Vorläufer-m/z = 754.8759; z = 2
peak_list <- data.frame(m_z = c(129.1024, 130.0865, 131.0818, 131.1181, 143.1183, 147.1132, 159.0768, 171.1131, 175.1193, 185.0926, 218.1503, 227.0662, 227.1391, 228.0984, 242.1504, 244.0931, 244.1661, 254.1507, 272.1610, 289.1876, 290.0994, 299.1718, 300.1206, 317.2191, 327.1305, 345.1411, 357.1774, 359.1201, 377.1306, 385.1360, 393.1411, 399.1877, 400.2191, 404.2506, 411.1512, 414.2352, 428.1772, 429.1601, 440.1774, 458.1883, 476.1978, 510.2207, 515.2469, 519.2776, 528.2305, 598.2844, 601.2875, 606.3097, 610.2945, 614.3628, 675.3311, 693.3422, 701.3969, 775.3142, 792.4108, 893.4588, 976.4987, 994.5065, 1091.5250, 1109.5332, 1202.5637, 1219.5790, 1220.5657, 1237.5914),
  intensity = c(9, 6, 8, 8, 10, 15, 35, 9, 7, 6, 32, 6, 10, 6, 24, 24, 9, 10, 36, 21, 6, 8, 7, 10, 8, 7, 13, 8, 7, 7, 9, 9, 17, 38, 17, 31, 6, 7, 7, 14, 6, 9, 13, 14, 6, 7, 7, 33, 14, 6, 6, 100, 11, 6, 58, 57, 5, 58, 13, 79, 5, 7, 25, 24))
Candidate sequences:
* TGLQDTTVSSDSVAK - 99%
Formula: C61H105N17O27 | Precursor neutral mass: 1507.737 Da
Peak annotations: 147.11 = y1, 218.15 = y2, 317.22 = y3, 404.25 = y4, 519.28 = y5, 606.31 = y6, 693.34 = y7, 792.41 = y8, 893.46 = y9, 994.51 = y10, 1109.53 = y11, 1237.59 = y12, 159.08 = b2, 272.16 = b3, 400.22 = b4, 515.25 = b5, 129.10 = y1-H2O, 130.09 = y1-NH3, 675.33 = y7-H2O, 976.50 = y10-H2O, 1091.53 = y11-H2O, 1219.58 = y12-H2O, 1220.57 = y12-NH3, 610.29 = y12-H2O(2+), 254.15 = b3-H2O, 598.28 = b6-H2O, 131.08 = a2, 244.17 = a3, 143.12 = internal-GL-CO, 171.11 = internal-GL, 242.15 = internal-LQ, 244.09 = internal-QD, 290.10 = internal-SSD, 299.17 = internal-GLQ, 327.13 = internal-QDT-H2O, 345.14 = internal-QDT, 357.18 = internal-LQD, 377.13 = internal-SSDS

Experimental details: Species of origin: Homo sapiens. Conditions of this sample: clinical group: histologically normal; time: fetal; material: heart; extract: basic reversed-phase peptide fractionation; method: basic reversed-phase fractionation, LTQ Orbitrap Elite; fraction: 04. Fragmentation technique: HCD.